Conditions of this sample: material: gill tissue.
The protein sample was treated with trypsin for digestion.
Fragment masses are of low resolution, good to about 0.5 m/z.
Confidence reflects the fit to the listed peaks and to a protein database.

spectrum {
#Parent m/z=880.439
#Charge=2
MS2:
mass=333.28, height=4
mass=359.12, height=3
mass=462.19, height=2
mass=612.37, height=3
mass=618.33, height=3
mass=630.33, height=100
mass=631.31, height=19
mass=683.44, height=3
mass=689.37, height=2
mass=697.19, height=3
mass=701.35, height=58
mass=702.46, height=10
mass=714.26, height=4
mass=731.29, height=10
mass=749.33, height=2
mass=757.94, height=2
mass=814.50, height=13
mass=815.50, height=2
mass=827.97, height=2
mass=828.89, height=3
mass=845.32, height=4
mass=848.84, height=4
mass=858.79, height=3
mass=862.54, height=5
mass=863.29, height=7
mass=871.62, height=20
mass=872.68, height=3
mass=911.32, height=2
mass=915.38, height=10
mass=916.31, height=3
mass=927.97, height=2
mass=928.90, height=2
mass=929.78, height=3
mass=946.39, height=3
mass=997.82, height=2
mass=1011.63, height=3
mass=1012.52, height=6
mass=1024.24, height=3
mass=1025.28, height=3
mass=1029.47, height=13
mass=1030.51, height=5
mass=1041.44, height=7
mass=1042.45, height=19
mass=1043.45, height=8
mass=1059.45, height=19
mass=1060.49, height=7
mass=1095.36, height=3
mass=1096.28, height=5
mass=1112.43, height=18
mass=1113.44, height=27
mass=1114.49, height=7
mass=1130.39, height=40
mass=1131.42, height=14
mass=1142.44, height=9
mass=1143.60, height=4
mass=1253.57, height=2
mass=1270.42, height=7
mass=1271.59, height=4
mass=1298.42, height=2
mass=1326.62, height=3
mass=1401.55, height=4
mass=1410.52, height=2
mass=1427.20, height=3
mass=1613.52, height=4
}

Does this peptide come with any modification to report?
No modifications to list.

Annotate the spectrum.
y3 at 333.28, b3 at 359.12, y6-H2O at 612.37, b5 at 618.33, y6 at 630.33, y6 13C at 631.31, y7 at 701.35, y7 13C at 702.46, b6-NH3 at 714.26, b6 at 731.29, y14++ at 757.94, y8 at 814.50, y8 13C at 815.50, b7 at 845.32, prec-H2O++ at 871.62, y9 at 915.38, y9 13C at 916.31, b8 at 946.39, y10-NH3 at 1012.52, y10 at 1029.47, y10 13C at 1030.51, b9-H2O at 1041.44, b9-NH3 at 1042.45, b9-NH3 13C at 1043.45, b9 at 1059.45, b9 13C at 1060.49, b10-H2O at 1112.43, b10-NH3 at 1113.44, b10-NH3 13C at 1114.49, b10 at 1130.39, b10 13C at 1131.42, y11 at 1142.44, y11 13C at 1143.60, y12-NH3 at 1253.57, b12 at 1298.42, y13 at 1401.55, b13-NH3 at 1410.52, b15 at 1613.52

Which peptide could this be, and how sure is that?
MNIMQLNTLAPAEGEK - confident